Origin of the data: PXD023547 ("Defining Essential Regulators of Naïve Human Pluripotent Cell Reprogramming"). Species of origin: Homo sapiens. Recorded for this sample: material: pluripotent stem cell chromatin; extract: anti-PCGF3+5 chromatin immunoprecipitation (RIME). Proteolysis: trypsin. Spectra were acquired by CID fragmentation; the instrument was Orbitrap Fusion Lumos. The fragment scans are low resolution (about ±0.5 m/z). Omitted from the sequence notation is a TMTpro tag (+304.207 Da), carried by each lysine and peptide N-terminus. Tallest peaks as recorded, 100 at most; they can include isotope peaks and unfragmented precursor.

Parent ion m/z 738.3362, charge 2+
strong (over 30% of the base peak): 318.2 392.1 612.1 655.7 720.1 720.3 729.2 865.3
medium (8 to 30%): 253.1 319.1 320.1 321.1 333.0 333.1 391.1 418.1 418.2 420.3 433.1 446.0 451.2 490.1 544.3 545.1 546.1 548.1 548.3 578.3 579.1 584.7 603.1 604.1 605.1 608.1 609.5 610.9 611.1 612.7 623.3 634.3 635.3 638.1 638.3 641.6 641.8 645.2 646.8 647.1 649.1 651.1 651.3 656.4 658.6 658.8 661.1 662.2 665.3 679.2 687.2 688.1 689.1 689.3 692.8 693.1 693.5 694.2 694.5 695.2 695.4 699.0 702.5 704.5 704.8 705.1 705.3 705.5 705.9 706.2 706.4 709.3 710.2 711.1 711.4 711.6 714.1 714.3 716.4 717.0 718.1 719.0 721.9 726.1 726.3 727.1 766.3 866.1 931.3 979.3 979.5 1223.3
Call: GDMSAVNDESF
How sure: 90%
Calculated monoisotopic mass: 1474.6571 Da | Error: +0.5 ppm | Intensity explained: 15% | Bond coverage: 6 of 10 | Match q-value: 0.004
Assignments: 253.1 = y2, 611.1 = y5, 710.2 = y6, 608.1 = b3, 695.2 = b4, 766.3 = b5, 865.3 = b6, 979.5 = b7, 693.1 = y6-NH3, 729.2 = parent-H2O^2+, 711.1 = y6 isotope